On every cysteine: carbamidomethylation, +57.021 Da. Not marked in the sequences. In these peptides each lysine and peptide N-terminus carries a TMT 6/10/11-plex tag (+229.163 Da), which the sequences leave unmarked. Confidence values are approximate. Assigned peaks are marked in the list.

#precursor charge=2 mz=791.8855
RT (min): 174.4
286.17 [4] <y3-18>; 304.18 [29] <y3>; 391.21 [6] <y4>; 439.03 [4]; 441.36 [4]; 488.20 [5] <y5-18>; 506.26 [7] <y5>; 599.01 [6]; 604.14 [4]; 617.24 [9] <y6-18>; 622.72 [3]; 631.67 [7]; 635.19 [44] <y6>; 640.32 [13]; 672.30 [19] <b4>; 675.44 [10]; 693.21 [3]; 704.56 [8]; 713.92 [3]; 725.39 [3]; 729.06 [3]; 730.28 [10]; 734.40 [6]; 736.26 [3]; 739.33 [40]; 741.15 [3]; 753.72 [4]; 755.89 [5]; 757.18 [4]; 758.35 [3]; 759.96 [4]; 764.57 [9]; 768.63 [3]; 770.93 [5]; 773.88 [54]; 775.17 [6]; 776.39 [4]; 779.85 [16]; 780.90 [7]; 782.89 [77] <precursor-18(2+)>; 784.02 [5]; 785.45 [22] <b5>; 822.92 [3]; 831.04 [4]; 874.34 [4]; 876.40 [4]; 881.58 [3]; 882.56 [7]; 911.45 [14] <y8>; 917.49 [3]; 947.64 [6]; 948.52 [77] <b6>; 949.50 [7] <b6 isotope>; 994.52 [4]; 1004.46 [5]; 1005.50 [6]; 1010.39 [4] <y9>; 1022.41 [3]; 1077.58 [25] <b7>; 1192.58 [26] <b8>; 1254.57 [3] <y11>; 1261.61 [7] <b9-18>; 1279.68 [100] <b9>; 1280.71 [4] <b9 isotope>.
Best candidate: VDEVLYEDSPTS, firm, 99%
Calculated mass: 1581.7613 Da
Matched intensity: 61%
Protein: 5-formyltetrahydrofolate cyclo-ligase (Mthfs, A6I201)
Organism: Rattus norvegicus
Observed mass: 1581.756 Da
Residues the ladder does not order: D2-E3, P10-S12

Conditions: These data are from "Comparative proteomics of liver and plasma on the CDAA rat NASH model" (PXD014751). Sampled organism(s): Rattus norvegicus. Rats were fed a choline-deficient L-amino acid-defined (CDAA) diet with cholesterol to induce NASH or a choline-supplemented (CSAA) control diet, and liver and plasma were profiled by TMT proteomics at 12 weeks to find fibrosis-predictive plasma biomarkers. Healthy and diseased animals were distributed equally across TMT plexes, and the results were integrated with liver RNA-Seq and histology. Experimental condition: strain: Han Wistar (RjHan:WI); time: 12 weeks on diet; diet: CDAA and CSAA animals mixed in one TMT plex. The protease here was trypsin. Spectra were recorded on Orbitrap Fusion Lumos using CID fragmentation. The fragment scans are low resolution (about ±0.5 m/z).